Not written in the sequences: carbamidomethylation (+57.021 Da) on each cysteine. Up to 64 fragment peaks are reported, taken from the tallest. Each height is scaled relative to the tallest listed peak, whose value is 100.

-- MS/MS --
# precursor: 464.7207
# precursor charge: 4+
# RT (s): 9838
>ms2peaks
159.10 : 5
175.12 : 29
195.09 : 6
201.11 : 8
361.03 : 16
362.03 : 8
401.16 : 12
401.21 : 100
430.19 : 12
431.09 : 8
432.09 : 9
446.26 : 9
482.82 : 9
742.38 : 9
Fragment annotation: none made
Call: none found
Neutral mass: 1854.854 Da

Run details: organism=Pseudomonas aeruginosa PAO1. The peptides come from proteins digested with trypsin. Which instrument? Q Exactive.